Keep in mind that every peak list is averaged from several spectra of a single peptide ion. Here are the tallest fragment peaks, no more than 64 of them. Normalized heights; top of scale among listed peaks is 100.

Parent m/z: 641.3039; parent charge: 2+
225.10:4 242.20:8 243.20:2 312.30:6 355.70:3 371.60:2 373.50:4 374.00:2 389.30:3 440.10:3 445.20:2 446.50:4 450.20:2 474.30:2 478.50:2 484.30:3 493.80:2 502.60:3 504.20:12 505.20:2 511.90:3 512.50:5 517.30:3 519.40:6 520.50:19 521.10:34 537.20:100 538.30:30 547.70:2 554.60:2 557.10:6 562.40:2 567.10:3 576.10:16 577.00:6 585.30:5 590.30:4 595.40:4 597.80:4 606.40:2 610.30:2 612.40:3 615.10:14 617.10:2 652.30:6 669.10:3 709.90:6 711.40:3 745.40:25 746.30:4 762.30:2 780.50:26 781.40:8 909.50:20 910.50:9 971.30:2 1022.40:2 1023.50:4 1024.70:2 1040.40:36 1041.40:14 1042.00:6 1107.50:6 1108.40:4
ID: LQMEQDPQHR
Chance of being right: 99%
Mods: none
Calculated monoisotopic mass: 1280.5932 Da
Backbone bonds with an ion: 8 of 9
Source protein: Protein AsmA (asmA, P28249)
Residues: 174-183
Taxon: Escherichia coli
Residues whose order the peaks leave open: L1-Q2
Interpreted peaks: 225.10: b2-NH3, 242.20: b2, 312.30: y2, 440.10: y3, 474.30: a4, 484.30: b4-H2O, 519.40: y4-H2O, 521.10: y8^2, 537.20: y4, 538.30: y4 iso1, 576.10: y9-H2O^2, 612.40: b5-H2O, 652.30: y5, 745.40: b6, 746.30: b6 iso1, 780.50: y6, 781.40: y6 iso1, 909.50: y7, 910.50: y7 iso1, 1023.50: y8-NH3, 1024.70: y8-NH3 iso1, 1040.40: y8, 1041.40: y8 iso1, 1107.50: b9, 1108.40: b9 iso1

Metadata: In terms of species, the sample is from Escherichia coli. Fragmentation method: CID. Fragment m/z values are accurate only to about 0.5.